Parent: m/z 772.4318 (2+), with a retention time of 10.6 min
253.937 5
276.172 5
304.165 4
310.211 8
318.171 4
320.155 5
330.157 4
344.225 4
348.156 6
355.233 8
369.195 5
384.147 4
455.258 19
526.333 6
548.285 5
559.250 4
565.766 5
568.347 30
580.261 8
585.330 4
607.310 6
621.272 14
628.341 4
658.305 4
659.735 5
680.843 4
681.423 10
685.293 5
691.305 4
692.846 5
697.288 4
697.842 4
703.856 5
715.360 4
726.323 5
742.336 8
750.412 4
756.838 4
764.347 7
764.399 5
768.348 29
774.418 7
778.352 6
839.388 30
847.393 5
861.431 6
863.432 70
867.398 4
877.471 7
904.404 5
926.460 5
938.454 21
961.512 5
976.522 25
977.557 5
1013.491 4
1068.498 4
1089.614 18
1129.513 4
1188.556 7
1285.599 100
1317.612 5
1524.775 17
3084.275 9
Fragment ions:
| m/z | ion |
|---|---|
| 863.432 | y8 |
| 976.522 | y9 +L |
| 1089.614 | y10 +I |
| 455.258 | b4 |
| 568.347 | b5 +I |
| 681.423 | b6 +L |
| 310.211 | int LPV |
| 355.233 | int LQI |
Top candidate: (cam)-VGLQILPVDGNPHK (confidence 30%); alternatively another sequence or form (confidence 70%)
Neutral mass: 1542.849 Da

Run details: Origin (species): Mus musculus. Conditions of this sample: material: sperm; genotype: wild type; extract: urea lysate, trypsin digest. Digest: trypsin. Spectrometer: timsTOF Pro.